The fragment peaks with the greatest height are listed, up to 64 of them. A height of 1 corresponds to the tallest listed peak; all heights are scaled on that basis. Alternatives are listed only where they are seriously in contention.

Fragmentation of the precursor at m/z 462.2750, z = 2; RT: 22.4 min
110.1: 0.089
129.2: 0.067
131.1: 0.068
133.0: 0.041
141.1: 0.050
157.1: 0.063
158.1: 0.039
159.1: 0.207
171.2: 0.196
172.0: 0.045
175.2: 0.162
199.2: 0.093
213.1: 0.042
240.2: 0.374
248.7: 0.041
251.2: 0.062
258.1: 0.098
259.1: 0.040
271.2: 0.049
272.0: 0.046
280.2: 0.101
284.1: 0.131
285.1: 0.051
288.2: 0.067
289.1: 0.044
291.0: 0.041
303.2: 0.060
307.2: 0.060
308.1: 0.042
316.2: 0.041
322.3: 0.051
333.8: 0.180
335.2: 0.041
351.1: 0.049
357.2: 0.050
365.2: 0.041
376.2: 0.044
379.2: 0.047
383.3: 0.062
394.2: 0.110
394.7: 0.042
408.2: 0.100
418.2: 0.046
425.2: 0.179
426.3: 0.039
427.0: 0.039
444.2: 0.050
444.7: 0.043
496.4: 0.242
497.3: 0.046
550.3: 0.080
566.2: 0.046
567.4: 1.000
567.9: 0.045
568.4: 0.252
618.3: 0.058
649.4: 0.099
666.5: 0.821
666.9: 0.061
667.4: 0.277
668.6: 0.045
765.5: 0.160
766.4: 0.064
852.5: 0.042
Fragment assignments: 175.2 -> y1+ +R; 288.2 -> y2+ +I; 425.2 -> y3+ +H; 496.4 -> y4+ +A; 248.7 -> y4++; 567.4 -> y5+ +A; 284.1 -> y5++; 666.5 -> y6+ +V; 333.8 -> y6++; 765.5 -> y7+ +V; 383.3 -> y7++; 852.5 -> y8+ +S; 159.1 -> b2+ +AS; 258.1 -> b3+ +V; 357.2 -> b4+ +V; 271.2 -> y2-NH3+; 408.2 -> y3-NH3+; 550.3 -> y5-NH3+; 649.4 -> y6-NH3+; 141.1 -> b2-H2O+; 240.2 -> b3-H2O+; 618.3 -> b7-H2O+; 131.1 -> a2+; 110.1 -> H immonium; 426.3 -> y3+ isotope; 497.3 -> y4+ isotope; 766.4 -> y7+ isotope
What it could be:
- ASVVAAHIR, 99%
PTMs: none; Elemental formula: C40H70N14O11; Monoisotopic mass: 922.5348 Da; Mass error: +0.6 ppm; Cleavages seen: 8 of 8; Species: Chlamydomonas reinhardtii

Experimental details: Sample species: Chlamydomonas reinhardtii. Conditions of this sample: material: cells; genotype: expressing Venus-3xFLAG-tagged chloroplast protein; treatment: anti-FLAG affinity purification; medium: TP medium, air bubbling, 150 umol photons m-2 s-1 light; extract: FLAG pull-down eluate, in-gel tryptic digest. Enzyme: trypsin. Instrument used: Orbitrap Fusion Lumos. Fragment masses are of low resolution, good to about 0.5 m/z.